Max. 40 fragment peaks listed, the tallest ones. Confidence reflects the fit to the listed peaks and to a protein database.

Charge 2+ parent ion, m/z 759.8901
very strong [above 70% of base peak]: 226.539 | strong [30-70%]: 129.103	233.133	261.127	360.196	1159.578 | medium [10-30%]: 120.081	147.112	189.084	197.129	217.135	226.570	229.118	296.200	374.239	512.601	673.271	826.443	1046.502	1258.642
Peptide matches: {"M[Oxidation]LVLDEADELLNK": "99%"}
Modifications: oxidation on M1
Elemental formula: C65H111N15O24S
Calculated monoisotopic mass: 1517.7647 Da
Bond coverage: 6 of 12
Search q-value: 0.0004
Residues whose order the peaks leave open: M1-L2, D5-L10
Fragment matches: y1-18 at 129.103; y1 at 147.112; b2-64 at 197.129; internal LD at 229.118; a2 at 233.133; b2 at 261.127; b3-64 at 296.200; b3 at 360.196; y3 at 374.239; y9 at 1046.502; y10 at 1159.578; b11 at 1258.642

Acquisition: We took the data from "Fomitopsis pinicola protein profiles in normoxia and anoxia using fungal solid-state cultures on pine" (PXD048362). Organism: Fomitopsis pinicola. Digest: trypsin. Spectra from Orbitrap Exploris 480.